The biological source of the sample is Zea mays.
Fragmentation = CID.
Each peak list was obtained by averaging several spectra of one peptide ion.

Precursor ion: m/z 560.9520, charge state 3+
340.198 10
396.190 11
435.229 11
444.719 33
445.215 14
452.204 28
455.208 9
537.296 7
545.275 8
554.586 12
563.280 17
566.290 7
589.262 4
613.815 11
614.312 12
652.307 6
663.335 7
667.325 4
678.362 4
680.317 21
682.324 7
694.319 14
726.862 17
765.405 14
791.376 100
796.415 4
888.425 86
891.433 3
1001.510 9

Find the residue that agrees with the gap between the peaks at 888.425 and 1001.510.
The gap amounts to 113.085; the matching residue is leucine or isoleucine (L/I) at residue mass 113.084.

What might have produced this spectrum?
DLPEPQLPPMQYPR
Chance of being right: 99%
Competing matches: none in contention

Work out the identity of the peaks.
y(6)++ 396.190
y(3) 435.229
y(7)++ 444.719
y(7)++ iso1 445.215
int. PEPQ 452.204
b(4) 455.208
y(4)-H2O 545.275
y(4) 563.280
y(10)++ 613.815
y(10)++ iso1 614.312
b(6) 680.317
y(5) 694.319
y(12)++ 726.862
y(6) 791.376
y(7) 888.425
y(8) 1001.510

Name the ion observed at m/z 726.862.
m/z 726.862 is labelled y(12)++, which refers to the last 12 residues (PEPQLPPMQYPR), charge 2+.

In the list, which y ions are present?
y3, y4, y5, y6, y7, y8, y10 and y12.

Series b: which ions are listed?
b4 and b6.

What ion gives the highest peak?
Assignment for m/z 791.376: y(6), i.e. the last 6 residues (PMQYPR), charge 1+.